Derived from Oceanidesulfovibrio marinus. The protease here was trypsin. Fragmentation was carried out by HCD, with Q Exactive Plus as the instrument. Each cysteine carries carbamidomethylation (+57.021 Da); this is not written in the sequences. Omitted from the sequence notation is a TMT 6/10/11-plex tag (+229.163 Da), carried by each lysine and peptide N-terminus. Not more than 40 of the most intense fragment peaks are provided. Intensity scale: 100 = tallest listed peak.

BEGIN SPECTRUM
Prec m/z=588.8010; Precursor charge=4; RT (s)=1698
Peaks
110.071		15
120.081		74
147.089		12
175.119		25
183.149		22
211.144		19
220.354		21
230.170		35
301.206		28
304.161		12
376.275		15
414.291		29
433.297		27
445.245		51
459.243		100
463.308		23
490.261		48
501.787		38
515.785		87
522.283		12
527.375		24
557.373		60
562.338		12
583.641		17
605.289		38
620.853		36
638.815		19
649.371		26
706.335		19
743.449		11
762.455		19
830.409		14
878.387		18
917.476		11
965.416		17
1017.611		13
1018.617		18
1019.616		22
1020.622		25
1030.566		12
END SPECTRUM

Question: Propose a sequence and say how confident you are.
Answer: VAHENHIPLFSGDTDSVER [0.98]

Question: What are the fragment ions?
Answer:
* 175.12 = y1 +R
* 304.16 = y2 +E
* 490.26 = y4 +SV
* 605.29 = y5 +D
* 706.34 = y6 +T
* 878.39 = y8 +GD
* 965.42 = y9 +S
* 917.48 = b6
* 459.24 = b6 2+
* 1030.57 = b7 +I
* 515.79 = b7 2+
* 620.85 = b9 2+ +PL
* 183.15 = int. IP-CO
* 211.14 = int. IP
* 445.25 = int. PLFS
* 110.07 = H immonium
* 120.08 = F immonium
* 230.17 = intact tag
Probably mixed in: ALLSEGK (2+, m/z 588.37): y1 376.28, b2 414.29, y2 433.30, b3 527.38, y3 562.34, y4 649.37, b5 743.45, y5 762.46